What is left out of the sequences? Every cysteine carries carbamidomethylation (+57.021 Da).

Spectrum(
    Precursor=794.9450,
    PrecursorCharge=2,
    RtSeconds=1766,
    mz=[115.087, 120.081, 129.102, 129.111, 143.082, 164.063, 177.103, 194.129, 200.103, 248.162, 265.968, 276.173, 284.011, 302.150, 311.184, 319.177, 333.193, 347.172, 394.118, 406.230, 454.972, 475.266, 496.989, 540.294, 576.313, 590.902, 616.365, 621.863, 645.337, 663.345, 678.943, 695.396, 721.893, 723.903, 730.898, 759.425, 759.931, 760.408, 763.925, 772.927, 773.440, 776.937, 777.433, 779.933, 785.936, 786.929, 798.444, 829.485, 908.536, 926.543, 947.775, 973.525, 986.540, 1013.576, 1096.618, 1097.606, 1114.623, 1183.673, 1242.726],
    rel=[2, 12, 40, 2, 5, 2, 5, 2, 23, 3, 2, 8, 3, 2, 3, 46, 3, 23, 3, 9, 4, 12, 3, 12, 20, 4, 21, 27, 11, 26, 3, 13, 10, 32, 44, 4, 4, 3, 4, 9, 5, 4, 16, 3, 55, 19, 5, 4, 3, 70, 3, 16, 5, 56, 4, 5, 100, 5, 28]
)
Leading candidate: AAGFKTSPGRPLGTTK, probability 0.99
Calculated monoisotopic mass: 1587.8733 Da | Error: +1.4 ppm | Share of listed intensity explained: 81% | Cleavages seen: 12 of 15 | Taxon: Homo sapiens
Fragment annotation:
m/z 1114.623: y11
m/z 926.543: y9
m/z 1013.576: y10
m/z 785.936: parent-H2O++
m/z 319.177: a4
m/z 129.102: y1-H2O
m/z 723.903: y14++
m/z 1242.726: y12
m/z 621.863: y12++
m/z 663.345: b7
m/z 200.103: b3
m/z 347.172: b4
m/z 616.365: y6
m/z 576.313: b6
m/z 973.525: b10
m/z 695.396: y13++
m/z 475.266: b5
m/z 120.081: imm. F
m/z 645.337: b7-H2O
m/z 721.893: b15++
m/z 406.230: y4
m/z 276.173: int. FK
m/z 143.082: b2
m/z 1097.606: y11-NH3
m/z 1183.673: b12
m/z 759.931: y15++ M+1
m/z 1096.618: y11-H2O
m/z 829.485: y8
m/z 759.425: y15++
m/z 333.193: int. GFK
m/z 908.536: y9-H2O
m/z 760.408: b8
m/z 311.184: int. PGR
m/z 248.162: y2
m/z 115.087: a2

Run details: This sample is of Homo sapiens origin. Digestion of the proteins employed trypsin. The peptide ions were fragmented by HCD.